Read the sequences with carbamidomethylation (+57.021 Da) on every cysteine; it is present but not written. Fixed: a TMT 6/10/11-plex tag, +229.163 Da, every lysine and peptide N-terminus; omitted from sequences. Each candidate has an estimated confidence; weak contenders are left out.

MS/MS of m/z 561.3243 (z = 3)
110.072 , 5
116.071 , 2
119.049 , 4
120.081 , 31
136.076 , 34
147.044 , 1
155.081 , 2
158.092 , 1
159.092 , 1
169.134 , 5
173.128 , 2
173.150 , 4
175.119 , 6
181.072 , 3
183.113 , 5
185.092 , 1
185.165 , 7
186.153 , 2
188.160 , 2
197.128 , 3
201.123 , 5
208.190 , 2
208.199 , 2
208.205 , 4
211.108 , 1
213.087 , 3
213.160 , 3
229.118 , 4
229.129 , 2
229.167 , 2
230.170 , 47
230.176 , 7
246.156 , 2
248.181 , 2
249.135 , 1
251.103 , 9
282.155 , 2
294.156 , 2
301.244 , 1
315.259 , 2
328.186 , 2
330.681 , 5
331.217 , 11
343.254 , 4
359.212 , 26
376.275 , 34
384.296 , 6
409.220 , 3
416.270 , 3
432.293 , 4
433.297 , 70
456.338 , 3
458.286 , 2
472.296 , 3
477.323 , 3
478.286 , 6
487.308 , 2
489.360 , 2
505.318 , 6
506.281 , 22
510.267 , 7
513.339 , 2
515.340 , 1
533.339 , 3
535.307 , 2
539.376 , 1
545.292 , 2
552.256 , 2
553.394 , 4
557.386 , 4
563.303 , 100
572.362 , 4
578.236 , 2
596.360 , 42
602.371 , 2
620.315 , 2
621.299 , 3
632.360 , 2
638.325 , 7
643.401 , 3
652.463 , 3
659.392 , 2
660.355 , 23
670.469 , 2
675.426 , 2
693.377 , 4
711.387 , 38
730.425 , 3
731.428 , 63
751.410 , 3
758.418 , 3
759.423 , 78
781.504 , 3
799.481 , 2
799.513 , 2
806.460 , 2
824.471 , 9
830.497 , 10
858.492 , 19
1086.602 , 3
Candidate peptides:
1. EFGPVVIDYGK - confident, 99%
Formula: C74[13C]8H126N14[15N]2O21 | Precursor error: +1.1 ppm | From protein: Cytoplasmic dynein 1 heavy chain 1 (DYNC1H1, Q14204) | Position in protein: 1101-1111 | Observed mass: 1680.951 Da | Stretches of unproven order: none
Assignments:
F immonium: 120.081
Y immonium: 136.076
int GP: 155.081
int PV-CO: 169.134
int VI-CO: 185.165
int PV: 197.128
int ID-CO: 201.123
int VI: 213.160
int ID: 229.118
intact tag: 230.170
int VID: 328.186
a1: 331.217
b1: 359.212
y1: 376.275
y2-NH3: 416.270
y2: 433.297
a2: 478.286
b2: 506.281
a3: 535.307
b3-H2O: 545.292
b3: 563.303
y3: 596.360
a4: 632.360
b4: 660.355
y4-H2O: 693.377
y4: 711.387
a5: 731.428
b5: 759.423
y5-H2O: 806.460
y5: 824.471
a6: 830.497
b6: 858.492
b8: 1086.602

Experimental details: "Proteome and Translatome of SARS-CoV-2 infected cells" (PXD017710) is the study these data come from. Sample from Homo sapiens. Experimental condition: run type: fraction series; material: cells; fraction: 4. enzyme=trypsin. Mass spectrometer Q Exactive HF, fragmentation HCD.